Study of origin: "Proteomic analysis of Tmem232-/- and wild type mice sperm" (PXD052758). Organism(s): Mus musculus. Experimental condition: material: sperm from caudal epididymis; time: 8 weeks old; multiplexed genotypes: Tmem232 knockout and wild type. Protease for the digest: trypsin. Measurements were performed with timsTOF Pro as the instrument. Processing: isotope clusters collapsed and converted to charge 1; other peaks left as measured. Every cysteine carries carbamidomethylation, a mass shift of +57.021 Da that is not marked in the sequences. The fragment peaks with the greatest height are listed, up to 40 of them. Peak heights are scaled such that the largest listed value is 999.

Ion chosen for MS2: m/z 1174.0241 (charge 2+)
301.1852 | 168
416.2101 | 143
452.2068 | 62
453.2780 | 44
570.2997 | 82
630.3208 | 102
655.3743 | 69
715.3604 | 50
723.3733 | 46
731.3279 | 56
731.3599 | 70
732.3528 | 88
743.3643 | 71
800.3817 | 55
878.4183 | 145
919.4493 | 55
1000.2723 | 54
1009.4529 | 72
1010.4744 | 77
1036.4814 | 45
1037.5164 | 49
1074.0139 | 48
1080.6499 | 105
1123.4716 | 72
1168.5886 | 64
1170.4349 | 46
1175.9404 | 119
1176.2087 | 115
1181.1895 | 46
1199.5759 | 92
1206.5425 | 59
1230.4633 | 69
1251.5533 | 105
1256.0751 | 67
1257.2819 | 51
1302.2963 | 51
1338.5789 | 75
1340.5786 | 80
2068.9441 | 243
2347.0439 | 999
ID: DYPLELFMSQCYGNVNDPGK
Estimated confidence: almost certain
Other candidates: none
PTMs: only the fixed ones
Theoretical neutral mass: 2346.0297 Da
Precursor error: +1.7 ppm
Matched intensity: 31%
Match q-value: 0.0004
Fragment annotation:
301.1852 | 168 y(3)+
416.2101 | 143 y(4)+
452.2068 | 62 unknown
453.2780 | 44 unknown
570.2997 | 82 unknown
630.3208 | 102 unknown
655.3743 | 69 unknown
715.3604 | 50 unknown
723.3733 | 46 unknown
731.3279 | 56 unknown
731.3599 | 70 b(6)+
732.3528 | 88 unknown
743.3643 | 71 y(7)+
800.3817 | 55 y(8)+
878.4183 | 145 b(7)+
919.4493 | 55 unknown
1000.2723 | 54 unknown
1009.4529 | 72 b(8)+
1010.4744 | 77 unknown
1036.4814 | 45 unknown
1037.5164 | 49 unknown
1074.0139 | 48 unknown
1080.6499 | 105 unknown
1123.4716 | 72 y(10)+
1168.5886 | 64 unknown
1170.4349 | 46 unknown
1175.9404 | 119 unknown
1176.2087 | 115 unknown
1181.1895 | 46 unknown
1199.5759 | 92 unknown
1206.5425 | 59 b(10)-H2O+
1230.4633 | 69 unknown
1251.5533 | 105 y(11)+
1256.0751 | 67 unknown
1257.2819 | 51 unknown
1302.2963 | 51 unknown
1338.5789 | 75 y(12)+
1340.5786 | 80 unknown
2068.9441 | 243 y(18)+
2347.0439 | 999 unknown